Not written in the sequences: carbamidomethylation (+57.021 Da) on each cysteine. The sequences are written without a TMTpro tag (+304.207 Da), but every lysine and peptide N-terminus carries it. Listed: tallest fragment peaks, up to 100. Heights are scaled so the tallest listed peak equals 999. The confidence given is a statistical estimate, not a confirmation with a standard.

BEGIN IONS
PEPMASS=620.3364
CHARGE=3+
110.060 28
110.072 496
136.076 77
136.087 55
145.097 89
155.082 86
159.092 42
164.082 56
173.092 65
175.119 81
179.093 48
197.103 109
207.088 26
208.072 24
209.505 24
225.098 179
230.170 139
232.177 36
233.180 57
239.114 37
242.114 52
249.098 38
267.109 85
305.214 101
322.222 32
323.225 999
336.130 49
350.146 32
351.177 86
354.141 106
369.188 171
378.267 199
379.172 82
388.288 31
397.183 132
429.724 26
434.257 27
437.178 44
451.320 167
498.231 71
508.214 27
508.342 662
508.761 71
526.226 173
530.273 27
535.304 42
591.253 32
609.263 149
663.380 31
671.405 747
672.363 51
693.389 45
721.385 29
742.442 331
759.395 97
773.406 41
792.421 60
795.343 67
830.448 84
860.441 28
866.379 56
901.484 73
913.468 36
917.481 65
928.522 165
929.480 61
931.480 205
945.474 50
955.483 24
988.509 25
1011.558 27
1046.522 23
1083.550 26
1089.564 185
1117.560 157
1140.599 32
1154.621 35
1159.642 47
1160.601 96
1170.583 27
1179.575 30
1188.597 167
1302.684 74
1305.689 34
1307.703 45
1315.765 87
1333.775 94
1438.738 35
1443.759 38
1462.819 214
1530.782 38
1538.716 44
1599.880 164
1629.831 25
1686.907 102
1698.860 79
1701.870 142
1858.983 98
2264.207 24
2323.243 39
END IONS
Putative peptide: ATSHETWAYGK [confident]
Mods: only the fixed ones | Elemental formula: C72[13C]14H129N17[15N]4O24 | Monoisotopic mass: 1857.9870 Da | Protein match: Alpha-actinin-2 (LOC103049266, A0A9F2WJN7) | Residues: 338-348 | Stretches of unproven order: A1-T6
Assignments:
110.072: Imm-H
136.076: Imm-Y
159.092: Imm-W
305.214: intact tag
336.130: internal SHE-H2O
354.141: internal SHE
451.320: y1
508.342: y2
671.405: y3
742.442: y4
913.468: b6-H2O
928.522: y5
931.480: b6
1011.558: y6-H2O
1089.564: a7
1117.560: b7
1140.599: y7-H2O
1160.601: a8
1170.583: b8-H2O
1188.597: b8
1858.983: prec

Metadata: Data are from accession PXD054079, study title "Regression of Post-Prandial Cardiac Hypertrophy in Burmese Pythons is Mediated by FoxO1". Sampled organism(s): Python bivittatus. Recorded for this sample: material: heart ventricle tissue; mixed: pooled feeding timepoints (TMT multiplex). Proteins were cut into peptides with trypsin. Instrument for these spectra: Q Exactive HF-X. Processing: isotope clusters collapsed and converted to charge 1; other peaks left as measured.